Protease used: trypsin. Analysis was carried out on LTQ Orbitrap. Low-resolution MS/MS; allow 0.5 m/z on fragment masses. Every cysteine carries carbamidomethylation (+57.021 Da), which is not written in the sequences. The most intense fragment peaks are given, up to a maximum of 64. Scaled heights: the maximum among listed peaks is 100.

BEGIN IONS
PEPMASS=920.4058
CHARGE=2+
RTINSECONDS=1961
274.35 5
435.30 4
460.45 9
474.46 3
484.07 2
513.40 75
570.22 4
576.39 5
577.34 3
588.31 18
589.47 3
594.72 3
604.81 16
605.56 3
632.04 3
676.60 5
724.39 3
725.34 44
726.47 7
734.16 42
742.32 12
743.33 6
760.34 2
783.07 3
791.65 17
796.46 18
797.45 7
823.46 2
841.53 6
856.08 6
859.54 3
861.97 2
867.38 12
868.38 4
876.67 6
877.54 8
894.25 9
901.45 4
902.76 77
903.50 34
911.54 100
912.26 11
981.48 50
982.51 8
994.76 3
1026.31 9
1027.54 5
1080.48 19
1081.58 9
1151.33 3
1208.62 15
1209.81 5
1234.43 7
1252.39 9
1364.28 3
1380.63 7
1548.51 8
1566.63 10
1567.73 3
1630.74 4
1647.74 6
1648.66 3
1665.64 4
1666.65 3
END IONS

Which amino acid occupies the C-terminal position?
R, that is, arginine.

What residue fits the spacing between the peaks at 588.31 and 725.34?
The difference is 137.03, which corresponds to histidine (H), residue mass 137.06.

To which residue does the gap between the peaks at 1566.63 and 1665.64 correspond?
The residue matching the gap of 99.01 is valine (V), residue mass 99.07.

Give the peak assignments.
274.35 y2 +VR, 588.31 y5 +QGE, 725.34 y6 +H, 796.46 y7 +A, 867.38 y8 +A, 981.48 y9 +N, 1080.48 y10 +V, 576.39 y11 2+ +A, 1208.62 y12 +G, 604.81 y12 2+, 734.16 y14 2+ +EE, 791.65 y15 2+ +D, 856.08 y16 2+ +E, 760.34 b7, 1252.39 b12, 1380.63 b13 +Q, 1566.63 b15 +GE, 1665.64 b16 +V, 570.22 y5-H2O, 742.32 b7-H2O, 1026.31 b10-H2O, 1234.43 b12-H2O, 1548.51 b15-H2O, 1647.74 b16-H2O, 911.54 parent-H2O 2+, 912.26 parent-NH3 2+, 589.47 y5 iso1, 726.47 y6 iso1, 743.33 b7-H2O iso1, 797.45 y7 iso1, 868.38 y8 iso1, 982.51 y9 iso1, 1081.58 y10 iso1, 1209.81 y12 iso1, 1567.73 b15 iso1, 1666.65 b16 iso1

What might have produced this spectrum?
- EEDEEGAVNAAHQGEVR (prob. 0.99)